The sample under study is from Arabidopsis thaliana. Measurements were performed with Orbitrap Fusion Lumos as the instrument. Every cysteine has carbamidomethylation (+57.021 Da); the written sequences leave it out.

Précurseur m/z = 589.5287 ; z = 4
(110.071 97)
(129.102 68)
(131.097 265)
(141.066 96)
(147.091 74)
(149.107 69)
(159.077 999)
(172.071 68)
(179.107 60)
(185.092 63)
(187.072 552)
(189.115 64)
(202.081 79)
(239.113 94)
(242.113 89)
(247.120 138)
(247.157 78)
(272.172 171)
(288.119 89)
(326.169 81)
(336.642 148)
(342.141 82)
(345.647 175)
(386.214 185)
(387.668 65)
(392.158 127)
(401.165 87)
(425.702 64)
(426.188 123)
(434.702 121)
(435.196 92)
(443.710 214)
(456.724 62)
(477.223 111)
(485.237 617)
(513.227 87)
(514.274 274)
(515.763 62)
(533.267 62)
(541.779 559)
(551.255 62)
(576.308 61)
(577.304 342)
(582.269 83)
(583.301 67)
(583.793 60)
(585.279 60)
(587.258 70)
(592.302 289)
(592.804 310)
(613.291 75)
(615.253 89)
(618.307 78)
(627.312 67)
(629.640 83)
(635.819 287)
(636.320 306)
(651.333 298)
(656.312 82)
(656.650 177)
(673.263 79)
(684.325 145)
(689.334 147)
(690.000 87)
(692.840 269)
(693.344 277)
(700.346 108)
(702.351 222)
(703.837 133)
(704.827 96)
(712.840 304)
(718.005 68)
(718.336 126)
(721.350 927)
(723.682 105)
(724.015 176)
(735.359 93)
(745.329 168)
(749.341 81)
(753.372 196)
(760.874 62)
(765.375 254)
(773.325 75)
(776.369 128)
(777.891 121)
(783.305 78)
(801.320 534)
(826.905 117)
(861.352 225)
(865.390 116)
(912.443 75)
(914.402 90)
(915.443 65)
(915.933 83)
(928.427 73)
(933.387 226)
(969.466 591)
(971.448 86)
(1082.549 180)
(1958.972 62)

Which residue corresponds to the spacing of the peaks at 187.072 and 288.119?
The step is 101.047; threonine (T) has residue mass 101.048 and matches it.

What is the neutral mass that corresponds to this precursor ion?
Multiplying (m/z − 1.00728) by 4 gives a neutral mass of 2354.086 Da.

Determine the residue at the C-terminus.
It is arginine (R).

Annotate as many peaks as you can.
- y2 +PR, 272.17
- y3 +N, 386.21
- y4 +Q, 514.27
- y5 +H, 651.33
- y5++, 326.17
- y6 +N, 765.38
- y7 +F, 912.44
- y7++, 456.72
- y8 +G, 969.47
- y8++, 485.24
- y9 +L, 1082.55
- y9++, 541.78
- y10++ +T, 592.30
- y11++ +S, 635.82
- y12++ +N, 692.84
- y13++ +G, 721.35
- y14++ +I, 777.89
- y16++ +M[+15.9949]Q, 915.44
- y17+++ +H, 656.31
- y18+++ +T, 690.00
- y19+++ +T, 723.68
- b2 +DA, 187.07
- b3 +T, 288.12
- b6 +THM[+15.9949], 673.26
- b7 +Q, 801.32
- b7++, 401.17
- b8 +I, 914.40
- y9-NH3++, 533.27
- y10-H2O++, 583.30
- y10-NH3++, 583.79
- y11-NH3++, 627.31
- y12-NH3++, 684.33
- y13-NH3++, 712.84
- b7-H2O, 783.31
- b7-H2O++, 392.16
- a2, 159.08
- a7, 773.33
- internal-GN, 172.07
- internal-NS, 202.08
- internal-TH, 239.11
- internal-HQNP, 477.22
- Imm-H, 110.07
- y10++ isotope, 592.80
- y11++ isotope, 636.32
- y17+++ isotope, 656.65
- y12++ isotope, 693.34
- y19+++ isotope, 724.02
- y16++ isotope, 915.93

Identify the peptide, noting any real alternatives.
DATTHM[+15.9949]QIGNSTLGFNHQNPR (high, 99%)

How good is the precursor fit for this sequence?
The m/z calculates to 589.5278, so the error is +1.5 ppm.